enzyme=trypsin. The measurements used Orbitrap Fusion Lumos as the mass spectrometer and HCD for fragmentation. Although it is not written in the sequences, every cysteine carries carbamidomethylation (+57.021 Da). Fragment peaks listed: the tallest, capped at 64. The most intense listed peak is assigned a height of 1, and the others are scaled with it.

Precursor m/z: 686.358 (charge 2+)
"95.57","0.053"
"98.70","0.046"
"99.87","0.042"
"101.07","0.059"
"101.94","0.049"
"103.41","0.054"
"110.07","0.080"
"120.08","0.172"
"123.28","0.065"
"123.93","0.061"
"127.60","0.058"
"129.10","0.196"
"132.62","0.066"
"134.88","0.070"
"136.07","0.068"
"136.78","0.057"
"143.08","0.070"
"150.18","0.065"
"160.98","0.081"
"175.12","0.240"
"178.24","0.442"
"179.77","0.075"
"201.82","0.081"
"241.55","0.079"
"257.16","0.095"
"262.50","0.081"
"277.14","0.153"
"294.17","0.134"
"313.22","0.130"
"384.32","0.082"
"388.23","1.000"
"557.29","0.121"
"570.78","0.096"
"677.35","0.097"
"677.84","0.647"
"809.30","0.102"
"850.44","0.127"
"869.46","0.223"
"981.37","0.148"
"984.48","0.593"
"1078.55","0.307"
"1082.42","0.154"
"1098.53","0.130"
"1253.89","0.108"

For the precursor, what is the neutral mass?
1370.701 Da, from (m/z − 1.00728) × 2.

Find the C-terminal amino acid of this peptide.
Arginine, symbol R.

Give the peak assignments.
y1 +R = 175.12 | y3 +NV = 388.23 | y7 = 850.44 | y9 +VE = 1078.55 | b2 +HR = 294.17 | b7 = 869.46 | b8 +D = 984.48 | b9 +N = 1098.53 | y2-NH3 = 257.16 | b2-NH3 = 277.14 | p-H2O++ = 677.35 | p-NH3++ = 677.84 | imm H = 110.07 | imm Y = 136.07

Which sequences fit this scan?
HRVELYADNVR (very high, 99%)

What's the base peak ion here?
m/z 388.23: y3, the last 3 residues (NVR), charge 1+.

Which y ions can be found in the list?
y1, y3, y7 and y9.

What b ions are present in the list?
b2, b7, b8 and b9.

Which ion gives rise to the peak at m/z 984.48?
m/z 984.48 is due to b8, that is, the first 8 residues (HRVELYAD), charge 1+.